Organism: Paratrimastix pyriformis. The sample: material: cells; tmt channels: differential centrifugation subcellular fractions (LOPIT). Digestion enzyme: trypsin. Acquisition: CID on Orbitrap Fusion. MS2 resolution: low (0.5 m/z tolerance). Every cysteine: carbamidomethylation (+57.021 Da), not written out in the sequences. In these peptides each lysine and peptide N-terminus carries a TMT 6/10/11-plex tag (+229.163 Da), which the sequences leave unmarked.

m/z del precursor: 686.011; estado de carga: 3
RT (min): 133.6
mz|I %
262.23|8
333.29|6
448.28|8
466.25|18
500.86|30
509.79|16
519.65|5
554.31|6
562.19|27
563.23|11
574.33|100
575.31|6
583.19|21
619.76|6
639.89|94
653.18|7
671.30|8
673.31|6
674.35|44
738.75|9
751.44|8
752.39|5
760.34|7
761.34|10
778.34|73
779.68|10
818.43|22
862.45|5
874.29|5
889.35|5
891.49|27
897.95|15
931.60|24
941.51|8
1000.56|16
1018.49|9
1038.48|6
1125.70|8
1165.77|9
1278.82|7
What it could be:
1. PSGEAFISFLSENDASR | 0.99
Modified residues: only the fixed ones; Theoretical neutral mass: 2055.0112 Da; Organism: Paratrimastix pyriformis; Residues the ladder does not order: P1-A5, S11-E12
Peak identities: 262.23 (y2) | 333.29 (y3) | 448.28 (y4) | 466.25 (b7^2) | 500.86 (b8-H2O^2) | 509.79 (b8^2) | 519.65 (y9^2) | 554.31 (y10-H2O^2) | 562.19 (y5) | 574.33 (b9-H2O^2) | 583.19 (b9^2) | 619.76 (y11^2) | 639.89 (b10^2) | 671.30 (b5) | 673.31 (y6-H2O) | 674.35 (b11-H2O^2 or y6-NH3) | 760.34 (y7-H2O) | 761.34 (y7-NH3) | 778.34 (y7) | 818.43 (b6) | 862.45 (b14^2) | 891.49 (y8) | 897.95 (b15^2) | 931.60 (b7) | 941.51 (b16^2) | 1000.56 (b8-H2O) | 1018.49 (b8) | 1038.48 (y9) | 1125.70 (y10) | 1165.77 (b9) | 1278.82 (b10)